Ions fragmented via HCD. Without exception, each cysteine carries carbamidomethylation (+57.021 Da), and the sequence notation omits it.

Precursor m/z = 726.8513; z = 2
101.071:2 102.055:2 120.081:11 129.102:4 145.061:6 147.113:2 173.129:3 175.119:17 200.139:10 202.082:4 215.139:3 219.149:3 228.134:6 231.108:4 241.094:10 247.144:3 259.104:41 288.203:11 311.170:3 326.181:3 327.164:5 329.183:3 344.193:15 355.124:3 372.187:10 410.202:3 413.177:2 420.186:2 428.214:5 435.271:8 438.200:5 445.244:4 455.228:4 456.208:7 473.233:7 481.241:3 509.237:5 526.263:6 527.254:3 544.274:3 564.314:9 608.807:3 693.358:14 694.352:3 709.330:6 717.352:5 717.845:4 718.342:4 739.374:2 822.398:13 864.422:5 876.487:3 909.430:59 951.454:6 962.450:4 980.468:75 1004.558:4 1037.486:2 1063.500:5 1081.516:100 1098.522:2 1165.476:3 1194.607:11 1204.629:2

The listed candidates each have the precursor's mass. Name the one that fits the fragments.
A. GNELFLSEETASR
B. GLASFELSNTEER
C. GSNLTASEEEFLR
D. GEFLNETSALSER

The answer is C. Count the b and y ions that match: 1 for A, 2 for B, 15 for C and 1 for D.

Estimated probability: 99%
What each peak is:
imm. E: 102.055
imm. F: 120.081
b2: 145.061
y1: 175.119
int. NL-CO: 200.139
int. SN: 202.082
int. LT: 215.139
int. NL: 228.134
a3: 231.108
b3-H2O: 241.094
b3: 259.104
y2: 288.203
int. NLT-H2O: 311.170
int. NLT: 329.183
a4: 344.193
b4: 372.187
y3: 435.271
a5: 445.244
b5-NH3: 456.208
b5: 473.233
b6-H2O: 526.263
b6: 544.274
y4: 564.314
y5: 693.358
prec-H2O^2+: 717.845
prec-NH3^2+: 718.342
y6: 822.398
y7: 909.430
y8-H2O: 962.450
y8: 980.468
y9-H2O: 1063.500
y9: 1081.516
y10: 1194.607